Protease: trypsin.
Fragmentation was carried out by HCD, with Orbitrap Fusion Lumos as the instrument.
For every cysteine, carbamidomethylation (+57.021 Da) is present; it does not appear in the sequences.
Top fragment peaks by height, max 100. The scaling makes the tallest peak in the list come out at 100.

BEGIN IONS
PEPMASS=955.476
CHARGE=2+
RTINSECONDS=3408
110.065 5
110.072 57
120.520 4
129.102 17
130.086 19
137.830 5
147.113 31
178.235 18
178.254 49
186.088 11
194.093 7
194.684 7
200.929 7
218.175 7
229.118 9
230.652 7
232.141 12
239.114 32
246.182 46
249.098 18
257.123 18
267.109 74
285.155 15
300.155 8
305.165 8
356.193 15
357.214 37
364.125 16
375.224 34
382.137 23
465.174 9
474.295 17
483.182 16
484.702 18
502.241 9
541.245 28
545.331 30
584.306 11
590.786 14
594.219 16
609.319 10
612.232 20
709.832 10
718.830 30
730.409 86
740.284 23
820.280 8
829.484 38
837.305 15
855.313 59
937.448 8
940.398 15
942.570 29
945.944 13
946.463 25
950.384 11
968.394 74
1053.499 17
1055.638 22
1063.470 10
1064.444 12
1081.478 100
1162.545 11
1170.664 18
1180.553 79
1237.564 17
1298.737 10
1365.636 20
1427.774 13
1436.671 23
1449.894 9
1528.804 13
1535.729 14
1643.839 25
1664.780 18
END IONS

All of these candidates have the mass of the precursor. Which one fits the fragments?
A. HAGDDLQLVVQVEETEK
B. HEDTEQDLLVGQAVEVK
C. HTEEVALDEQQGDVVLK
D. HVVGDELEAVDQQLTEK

Option B: HEDTEQDLLVGQAVEVK. Matched fragment ions of the b and y series: 1 for A, 32 for B, 2 for C and 1 for D.

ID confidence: 99%
Peak assignments: {"b(9)": 1081.478, "y(7)": 730.409, "b(10)": 1180.553, "b(2)": 267.109, "b(8)": 968.394, "b(7)": 855.313, "imm H": 110.072, "y(2)": 246.182, "y(8)": 829.484, "y(3)-H2O": 357.214, "y(3)": 375.224, "a(2)": 239.114, "y(1)": 147.113, "b(13)(2+)": 718.830, "y(5)": 545.331, "y(9)": 942.570, "b(9)(2+)": 541.245, "y(15)": 1643.839, "precursor-H2O(2+)": 946.463, "b(3)": 382.137, "b(6)": 740.284, "b(13)": 1436.671, "y(10)": 1055.638, "b(5)": 612.232, "b(12)": 1365.636, "y(1)-NH3": 130.086, "y(11)": 1170.664, "b(2)-H2O": 249.098, "GQA internal": 257.123, "b(15)": 1664.780, "b(8)(2+)": 484.702, "b(11)": 1237.564, "y(4)": 474.295, "y(1)-H2O": 129.102, "b(4)": 483.182, "b(5)-H2O": 594.219, "b(3)-H2O": 364.125, "a(8)": 940.398, "b(7)-H2O": 837.305, "VGQ internal": 285.155, "VGQA internal": 356.193, "b(14)": 1535.729, "b(10)(2+)": 590.786, "y(14)": 1528.804, "y(13)": 1427.774, "b(9)-NH3": 1064.444, "b(8)-H2O": 950.384, "b(10)-H2O": 1162.545, "GQ internal": 186.088, "b(13)-H2O(2+)": 709.832, "b(9)-H2O": 1063.470, "y(12)": 1298.737, "b(4)-H2O": 465.174, "DL internal": 229.118, "AVE internal": 300.155}